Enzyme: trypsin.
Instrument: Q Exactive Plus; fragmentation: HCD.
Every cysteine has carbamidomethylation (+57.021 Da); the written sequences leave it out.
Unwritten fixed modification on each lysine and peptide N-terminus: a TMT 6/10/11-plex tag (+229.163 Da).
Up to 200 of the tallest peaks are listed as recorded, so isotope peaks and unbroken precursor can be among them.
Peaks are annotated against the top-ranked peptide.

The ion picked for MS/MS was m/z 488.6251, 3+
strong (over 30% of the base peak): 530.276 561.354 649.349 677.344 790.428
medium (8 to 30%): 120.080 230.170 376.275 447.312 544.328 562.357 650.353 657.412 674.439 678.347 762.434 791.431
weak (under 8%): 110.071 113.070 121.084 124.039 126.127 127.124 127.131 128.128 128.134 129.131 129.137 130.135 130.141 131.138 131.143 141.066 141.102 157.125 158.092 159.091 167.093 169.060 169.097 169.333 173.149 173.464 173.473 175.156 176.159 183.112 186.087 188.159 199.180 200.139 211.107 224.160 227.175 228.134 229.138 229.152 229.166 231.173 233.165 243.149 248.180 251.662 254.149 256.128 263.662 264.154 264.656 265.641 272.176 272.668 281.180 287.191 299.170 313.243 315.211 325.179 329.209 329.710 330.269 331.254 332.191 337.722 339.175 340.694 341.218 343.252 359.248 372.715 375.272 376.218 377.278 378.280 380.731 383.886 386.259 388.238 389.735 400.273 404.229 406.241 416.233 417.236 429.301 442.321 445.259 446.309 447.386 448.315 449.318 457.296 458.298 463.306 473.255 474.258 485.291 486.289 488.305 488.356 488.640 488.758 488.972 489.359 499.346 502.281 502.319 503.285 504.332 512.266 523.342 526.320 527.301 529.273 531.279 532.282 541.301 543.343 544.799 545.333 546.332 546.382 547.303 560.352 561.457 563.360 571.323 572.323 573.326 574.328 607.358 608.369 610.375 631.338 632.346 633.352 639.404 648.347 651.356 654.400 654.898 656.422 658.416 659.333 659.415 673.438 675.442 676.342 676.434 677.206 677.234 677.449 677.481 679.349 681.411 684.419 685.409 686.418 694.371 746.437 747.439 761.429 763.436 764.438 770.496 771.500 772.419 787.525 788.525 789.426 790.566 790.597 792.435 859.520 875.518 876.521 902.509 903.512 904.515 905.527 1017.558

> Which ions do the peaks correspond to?
120.080	imm(F)
121.084	imm(F) iso1
126.127	reporter
127.124	reporter
127.131	reporter
128.128	reporter
128.134	reporter
129.131	reporter
129.137	reporter
130.135	reporter
130.141	reporter
131.138	reporter
131.143	reporter
158.092	int. NA-CO
186.087	int. NA
199.180	int. LL-CO
200.139	int. LN-CO
224.160	y2++
227.175	int. LL
228.134	int. LN
229.138	int. LN iso1
230.170	cleaved tag
231.173	cleaved tag iso1
272.668	y3-NH3++
281.180	y3++
287.191	b1
299.170	int. LNA
329.209	y4-NH3++
329.710	y4-NH3++ iso1
337.722	y4++
341.218	int. LLN
359.248	y1-NH3
376.275	y1
377.278	y1 iso1
378.280	y1 iso2
388.238	a2
416.233	b2
417.236	b2 iso1
429.301	y2-H2O
445.259	a3
447.312	y2
448.315	y2 iso1
449.318	y2 iso2
473.255	b3
474.258	b3 iso1
502.281	a4
503.285	a4 iso1
512.266	b4-H2O
530.276	b4
531.279	b4 iso1
532.282	b4 iso2
543.343	y3-H2O
544.328	y3-NH3
545.333	y3-NH3 iso1
546.332	y3-NH3 iso2
561.354	y3
562.357	y3 iso1
563.360	y3 iso2
649.349	a5
650.353	a5 iso1
651.356	a5 iso2
657.412	y4-NH3
658.416	y4-NH3 iso1
659.333	b5-H2O
659.415	y4-NH3 iso2
674.439	y4
675.442	y4 iso1
677.344	b5
678.347	b5 iso1
679.349	b5 iso2
762.434	a6
763.436	a6 iso1
764.438	a6 iso2
770.496	y5-NH3
771.500	y5-NH3 iso1
772.419	b6-H2O
787.525	y5
788.525	y5 iso1
790.428	b6
791.431	b6 iso1
792.435	b6 iso2
875.518	a7
876.521	a7 iso1
903.512	b7
904.515	b7 iso1
1017.558	b8

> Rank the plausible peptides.
GEGGFLLNAK
Match confidence: confident

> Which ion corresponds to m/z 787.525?
m/z: 787.525 | Ion: y5 | Description: the last 5 residues (LLNAK), charge 1+

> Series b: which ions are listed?
b1, b2, b3, b4, b5, b6, b7 and b8.